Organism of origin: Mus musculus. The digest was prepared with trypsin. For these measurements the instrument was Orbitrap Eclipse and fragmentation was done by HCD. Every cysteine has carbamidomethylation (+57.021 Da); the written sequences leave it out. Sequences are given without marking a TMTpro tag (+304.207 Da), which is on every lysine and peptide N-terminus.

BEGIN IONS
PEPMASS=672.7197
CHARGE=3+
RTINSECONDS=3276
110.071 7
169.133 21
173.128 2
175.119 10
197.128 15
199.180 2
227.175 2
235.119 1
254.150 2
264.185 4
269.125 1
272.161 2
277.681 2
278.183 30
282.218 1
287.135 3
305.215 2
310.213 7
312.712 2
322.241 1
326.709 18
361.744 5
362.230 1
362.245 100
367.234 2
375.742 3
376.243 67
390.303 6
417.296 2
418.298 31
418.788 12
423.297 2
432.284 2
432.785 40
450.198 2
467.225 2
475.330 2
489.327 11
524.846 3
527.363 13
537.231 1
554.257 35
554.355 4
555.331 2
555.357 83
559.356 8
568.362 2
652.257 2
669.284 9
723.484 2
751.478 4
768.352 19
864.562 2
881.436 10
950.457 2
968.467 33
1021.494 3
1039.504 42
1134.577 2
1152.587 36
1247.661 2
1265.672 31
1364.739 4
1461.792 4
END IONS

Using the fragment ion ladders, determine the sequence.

The neutral mass is 2015.137 Da for the 3+ precursor at m/z 672.7197.

y fragments, read from the C-terminus, starting with one water and one proton (19.018):
y1 175.119: +156.101 = R
y3 467.225: +292.106 = possibly E + Y
y4 554.257: +87.032 = S
y5 669.284: +115.027 = D
y6 768.352: +99.068 = V
y7 881.436: +113.084 = L/I
y8 968.467: +87.031 = S
y9 1039.504: +71.037 = A
y10 1152.587: +113.083 = L/I
y11 1265.672: +113.085 = L/I
y12 1364.739: +99.067 = V
y13 1461.792: +97.053 = P
Last y ion to MH+: 554.35 = possibly H + L/I, after taking off the terminal +304.21

b ladder as read from the N-terminus, with a proton (1.007) as the base:
b1 418.298: +417.291 = L/I with the terminal +304.21
b2 555.357: +137.059 = H
b4 751.478: +196.121 = possibly P + V
b5 864.562: +113.084 = L/I

What the steps support is LHPVLLASLVDS{292.106}R; they leave the rest open. I and L are not distinguished.

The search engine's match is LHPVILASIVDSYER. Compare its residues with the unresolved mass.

YE weighs 292.106, for the gap of 292.106.
Its calculated mass is 2015.138 Da, and the precursor gives 2015.137.

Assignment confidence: near certain, 99%
Fragment assignments: imm(H) = 110.071 | int(PV-CO) = 169.133 | y1 = 175.119 | int(PV) = 197.128 | int(IL-CO) = 199.180 | int(IL) = 227.175 | int(HP) = 235.119 | int(LAS-H2O) = 254.150 | int(LAS) = 272.161 | b2^2 = 278.183 | y2-NH3 = 287.135 | intact tag = 305.215 | int(PVI) = 310.213 | b3^2 = 326.709 | b4-H2O^2 = 367.234 | b4^2 = 376.243 | a1 = 390.303 | b1 = 418.298 | int(PVIL) = 423.297 | b5^2 = 432.785 | y3-NH3 = 450.198 | y3 = 467.225 | b6^2 = 489.327 | b7^2 = 524.846 | a2 = 527.363 | y4-NH3 = 537.231 | y4 = 554.257 | b2 = 555.357 | b8-H2O^2 = 559.356 | b8^2 = 568.362 | y5-NH3 = 652.257 | y5 = 669.284 | a4 = 723.484 | b4 = 751.478 | y6 = 768.352 | b5 = 864.562 | y7 = 881.436 | y8-H2O = 950.457 | y8 = 968.467 | y9-H2O = 1021.494 | y9 = 1039.504 | y10-H2O = 1134.577 | y10 = 1152.587 | y11-H2O = 1247.661 | y11 = 1265.672 | y12 = 1364.739 | y13 = 1461.792